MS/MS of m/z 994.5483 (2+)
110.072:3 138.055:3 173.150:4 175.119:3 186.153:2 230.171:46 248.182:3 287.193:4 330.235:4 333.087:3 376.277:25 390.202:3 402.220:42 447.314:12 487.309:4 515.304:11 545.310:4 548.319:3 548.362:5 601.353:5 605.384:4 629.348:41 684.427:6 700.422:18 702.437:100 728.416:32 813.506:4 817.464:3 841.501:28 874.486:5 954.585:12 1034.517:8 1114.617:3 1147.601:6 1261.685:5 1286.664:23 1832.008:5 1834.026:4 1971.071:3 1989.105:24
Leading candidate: [TMT6plex]-GDINVLLC[Carbamidomethyl]GDPGTAK[TMT6plex]
Conf.: secure, 99%
Other contenders: none
Elemental formula: C80[13C]8H148N20[15N]2O27S; Calculated monoisotopic mass: 1987.0814 Da; Intensity explained: 86%; Cleavages seen: 14 of 14; Source protein: DNA replication licensing factor MCM2 (MCM2, P49736); Protein's organism: Homo sapiens; Observed mass: 1987.082 Da; Order not shown by the fragments: none
Ions assigned:
110.072 3 ?
138.055 3 ?
173.150 4 ?
175.119 3 ?
186.153 2 ?
230.171 46 intact tag
248.182 3 ?
287.193 4 b1
330.235 4 ?
333.087 3 C[Carbamidomethyl]GD internal
376.277 25 y1
390.202 3 ?
402.220 42 b2
447.314 12 y2
487.309 4 a3
515.304 11 b3
545.310 4 ?
548.319 3 ?
548.362 5 y3
601.353 5 a4
605.384 4 y4
629.348 41 b4
684.427 6 y5-H2O
700.422 18 a5
702.437 100 y5
728.416 32 b5
813.506 4 a6
817.464 3 y6
841.501 28 b6
874.486 5 y7
954.585 12 b7
1034.517 8 y8
1114.617 3 b8
1147.601 6 y9
1261.685 5 ?
1286.664 23 b10
1832.008 5 ?
1834.026 4 ?
1971.071 3 ?
1989.105 24 ?

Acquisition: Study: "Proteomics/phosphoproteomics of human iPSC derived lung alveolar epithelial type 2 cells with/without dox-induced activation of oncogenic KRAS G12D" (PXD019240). Source species: Homo sapiens. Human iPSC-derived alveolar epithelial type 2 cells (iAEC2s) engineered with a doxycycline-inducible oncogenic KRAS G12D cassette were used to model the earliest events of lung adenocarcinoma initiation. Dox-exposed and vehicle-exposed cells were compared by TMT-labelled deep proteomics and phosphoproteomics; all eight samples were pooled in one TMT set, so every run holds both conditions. Experimental condition: strain: iPSC line with NKX2-1 GFP and SFTPC tdTomato reporters; material: iPSC-derived alveolar epithelial type 2 cells; genotype: doxycycline-inducible KRAS G12D in AAVS1; extract: whole proteome; tmt mix: doxycycline vs vehicle. The digesting enzyme was trypsin. The spectra were recorded on Q Exactive HF-X. Fragment m/z values are singly charged equivalents where a charge could be assigned, and as recorded otherwise.